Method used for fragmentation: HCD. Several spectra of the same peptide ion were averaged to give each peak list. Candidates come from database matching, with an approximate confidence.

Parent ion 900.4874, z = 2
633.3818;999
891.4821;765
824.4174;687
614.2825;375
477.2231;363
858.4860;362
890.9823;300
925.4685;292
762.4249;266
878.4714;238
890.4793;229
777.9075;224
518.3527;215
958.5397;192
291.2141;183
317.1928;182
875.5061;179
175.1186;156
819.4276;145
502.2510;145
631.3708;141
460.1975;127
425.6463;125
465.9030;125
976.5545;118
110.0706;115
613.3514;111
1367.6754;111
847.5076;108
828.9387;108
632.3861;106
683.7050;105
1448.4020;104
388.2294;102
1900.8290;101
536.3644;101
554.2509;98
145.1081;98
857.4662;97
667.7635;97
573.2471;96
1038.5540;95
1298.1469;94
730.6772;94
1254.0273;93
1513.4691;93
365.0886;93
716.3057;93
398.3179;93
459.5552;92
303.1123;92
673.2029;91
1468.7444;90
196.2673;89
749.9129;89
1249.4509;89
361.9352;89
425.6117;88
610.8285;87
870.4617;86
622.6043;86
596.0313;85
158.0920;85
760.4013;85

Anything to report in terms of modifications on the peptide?
Yes, report an iTRAQ 4-plex tag on the N-terminus, an iTRAQ 4-plex tag on K2 and carbamidomethylation on C10.

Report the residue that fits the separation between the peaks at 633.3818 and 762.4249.
Observed 129.0431, residue mass 129.0426, matched to glutamate (E).

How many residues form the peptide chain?
Peptide length = 13 residues.

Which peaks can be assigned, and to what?
* 175.1186 = y1
* 317.1928 = y3
* 477.2231 = y4
* 614.2825 = y5
* 824.4174 = y7
* 925.4685 = y8
* 1038.5540 = y9
* 518.3527 = b2
* 633.3818 = b3
* 762.4249 = b4
* 875.5061 = b5
* 976.5545 = b6
* 777.9075 = b11(2+)
* 158.0920 = y1-17
* 460.1975 = y4-17
* 858.4860 = b5-17
* 958.5397 = b6-18
* 847.5076 = a5
* 891.4821 = p-18(2+)
* 303.1123 = int(C(cam)AA)
* 388.2294 = int(K(itraq4)D)
* 110.0706 = immonium H
* 145.1081 = cleaved tag

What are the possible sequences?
{"(itraq4)-TK(itraq4)DELTPLHC(cam)AAR": "confident"}

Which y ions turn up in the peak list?
y1, y3, y4, y5, y7, y8 and y9.

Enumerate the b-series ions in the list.
b2, b3, b4, b5, b6 and b11.